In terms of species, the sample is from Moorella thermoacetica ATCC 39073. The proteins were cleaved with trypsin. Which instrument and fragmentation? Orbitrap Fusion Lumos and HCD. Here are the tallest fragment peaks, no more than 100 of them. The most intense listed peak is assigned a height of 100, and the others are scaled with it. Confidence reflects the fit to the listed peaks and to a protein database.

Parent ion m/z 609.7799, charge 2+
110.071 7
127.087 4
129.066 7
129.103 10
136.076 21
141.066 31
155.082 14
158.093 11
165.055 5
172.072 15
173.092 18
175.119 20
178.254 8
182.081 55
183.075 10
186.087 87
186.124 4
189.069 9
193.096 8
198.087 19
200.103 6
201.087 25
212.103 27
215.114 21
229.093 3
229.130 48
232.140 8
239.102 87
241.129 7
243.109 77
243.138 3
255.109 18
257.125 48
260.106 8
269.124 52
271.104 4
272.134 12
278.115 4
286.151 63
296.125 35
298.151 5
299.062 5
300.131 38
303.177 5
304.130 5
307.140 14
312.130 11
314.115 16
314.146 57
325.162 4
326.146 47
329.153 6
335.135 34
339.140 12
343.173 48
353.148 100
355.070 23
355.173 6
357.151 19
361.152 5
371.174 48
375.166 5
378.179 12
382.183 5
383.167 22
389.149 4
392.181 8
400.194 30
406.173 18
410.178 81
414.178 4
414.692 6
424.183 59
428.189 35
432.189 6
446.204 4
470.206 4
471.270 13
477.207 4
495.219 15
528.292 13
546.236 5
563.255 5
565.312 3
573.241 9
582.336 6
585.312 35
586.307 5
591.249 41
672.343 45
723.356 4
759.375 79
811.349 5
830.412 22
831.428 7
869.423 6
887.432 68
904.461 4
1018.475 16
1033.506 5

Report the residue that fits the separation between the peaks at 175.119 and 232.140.
That is a gap of 57.021, so it matches glycine (G) (residue mass 57.021).

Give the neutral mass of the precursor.
Multiplying (m/z − 1.00728) by 2 gives a neutral mass of 1217.545 Da.

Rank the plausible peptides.
EAMGASSGGPAAGR (prob. 99%)

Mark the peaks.
y1 175.119, y2 232.140, y3 303.177, y5 471.270, y6 528.292, y7 585.312, y8 672.343, y9 759.375, y10 830.412, y11 887.432, y12 1018.475, b2 201.087, b4 389.149, y1-NH3 158.093, y2-NH3 215.114, y3-NH3 286.151, y11-H2O 869.423, b2-H2O 183.075, b3-H2O 314.115, a2 173.092, a3 304.130, a4 361.152, int. AAG 200.103, int. GGP 212.103, int. AMG 260.106

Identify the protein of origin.
Shikimate dehydrogenase (NADP(+)) (aroE, Q2RI72), residues 282 to 295; the same sequence is also encoded elsewhere (other genes: 1).

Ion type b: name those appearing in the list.
b2 and b4.